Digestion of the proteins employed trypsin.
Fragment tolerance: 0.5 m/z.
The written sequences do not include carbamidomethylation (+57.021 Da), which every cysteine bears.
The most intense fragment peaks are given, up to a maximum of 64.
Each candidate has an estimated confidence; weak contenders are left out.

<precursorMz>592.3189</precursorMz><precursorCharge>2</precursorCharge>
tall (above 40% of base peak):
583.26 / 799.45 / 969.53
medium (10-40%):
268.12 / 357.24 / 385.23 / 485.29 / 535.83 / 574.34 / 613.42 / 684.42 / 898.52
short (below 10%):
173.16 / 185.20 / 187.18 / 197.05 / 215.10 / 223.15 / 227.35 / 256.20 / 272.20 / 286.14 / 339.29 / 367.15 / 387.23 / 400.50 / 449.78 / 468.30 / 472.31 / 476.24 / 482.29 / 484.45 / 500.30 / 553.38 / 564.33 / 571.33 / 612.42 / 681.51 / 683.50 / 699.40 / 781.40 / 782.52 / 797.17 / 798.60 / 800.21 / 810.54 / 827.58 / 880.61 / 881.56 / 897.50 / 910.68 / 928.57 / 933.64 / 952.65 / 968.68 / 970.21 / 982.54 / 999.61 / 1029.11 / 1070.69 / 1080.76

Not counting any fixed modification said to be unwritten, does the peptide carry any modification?
Yes, it has a heavy SILAC label on R11.

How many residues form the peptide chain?
11 residues.

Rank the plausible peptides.
ITAVDAQQTAR(+10.01) (prob. 0.99)

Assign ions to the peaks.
[(185.20, "y1"), (187.18, "a2"), (197.05, "b2-H2O"), (215.10, "b2"), (256.20, "y2"), (268.12, "b3-H2O"), (286.14, "b3"), (357.24, "y3"), (385.23, "b4"), (449.78, "y8^2"), (468.30, "y4-NH3"), (472.31, "a5"), (482.29, "b5-H2O"), (485.29, "y4"), (500.30, "b5"), (535.83, "y10^2"), (553.38, "b6-H2O"), (571.33, "b6"), (583.26, "p-H2O^2"), (613.42, "y5"), (684.42, "y6"), (699.40, "b7"), (781.40, "y7-H2O"), (799.45, "y7"), (827.58, "b8"), (898.52, "y8"), (928.57, "b9"), (969.53, "y9"), (982.54, "b10-NH3"), (999.61, "b10"), (1070.69, "y10")]

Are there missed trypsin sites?
No site was missed.

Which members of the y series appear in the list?
y1, y2, y3, y4, y5, y6, y7, y8, y9 and y10.